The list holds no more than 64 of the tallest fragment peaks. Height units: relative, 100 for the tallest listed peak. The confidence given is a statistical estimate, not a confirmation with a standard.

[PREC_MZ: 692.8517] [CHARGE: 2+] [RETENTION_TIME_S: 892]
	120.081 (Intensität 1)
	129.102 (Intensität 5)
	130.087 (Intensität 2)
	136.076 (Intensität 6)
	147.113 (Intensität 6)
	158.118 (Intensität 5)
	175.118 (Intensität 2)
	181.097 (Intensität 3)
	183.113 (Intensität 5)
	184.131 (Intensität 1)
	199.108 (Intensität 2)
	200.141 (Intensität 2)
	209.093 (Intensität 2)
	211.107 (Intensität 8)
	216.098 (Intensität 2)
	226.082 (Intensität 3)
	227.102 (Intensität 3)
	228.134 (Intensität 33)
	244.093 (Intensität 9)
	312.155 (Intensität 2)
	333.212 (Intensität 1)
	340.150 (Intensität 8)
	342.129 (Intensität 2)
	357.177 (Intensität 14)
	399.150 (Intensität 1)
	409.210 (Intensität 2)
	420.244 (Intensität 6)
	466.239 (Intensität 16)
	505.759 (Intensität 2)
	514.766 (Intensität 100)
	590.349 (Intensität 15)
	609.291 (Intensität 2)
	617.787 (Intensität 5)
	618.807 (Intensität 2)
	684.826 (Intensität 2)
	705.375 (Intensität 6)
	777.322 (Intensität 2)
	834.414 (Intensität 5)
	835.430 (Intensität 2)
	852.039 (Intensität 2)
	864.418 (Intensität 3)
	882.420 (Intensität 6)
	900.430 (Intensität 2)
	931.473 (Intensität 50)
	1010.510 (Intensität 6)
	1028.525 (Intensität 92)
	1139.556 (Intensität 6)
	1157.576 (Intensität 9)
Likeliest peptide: LNQ(deam)PPEDGISSVK (firm, 99%)
PTMs: deamidation on Q3 | Formula: C59H97N15O23 | Mass error: +0.5 ppm | Explained intensity: 88% | Bond coverage: 9 of 12 | Protein match: Mitotic checkpoint protein BUB3 (BUB3, O43684) | Location: 9-21 | Protein's organism: Homo sapiens | Neutral mass: 1383.689 Da
Fragment annotation:
* 514.766 = y10++
* 1028.525 = y10
* 931.473 = y9
* 228.134 = b2
* 466.239 = y9++
* 590.349 = y6
* 357.177 = b3
* 1157.576 = y11
* 244.093 = NQ(deam) internal
* 340.150 = b3-NH3
* 211.107 = b2-NH3
* 705.375 = y7
* 147.113 = y1
* 1139.556 = y11-H2O
* 420.244 = y4
* 1010.510 = y10-H2O
* 834.414 = y8
* 129.102 = y1-H2O
* 227.102 = Q(deam)P internal
* 130.087 = y1-NH3
* 216.098 = NQ(deam)-CO internal
* 342.129 = PED internal
* 200.141 = a2
* 199.108 = Q(deam)P-CO internal
* 609.291 = PPEDGI internal
* 505.759 = y10-H2O++
* 399.150 = PEDG internal
* 333.212 = y3

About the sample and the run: Source species: Homo sapiens. Digested with trypsin. Ions fragmented via HCD.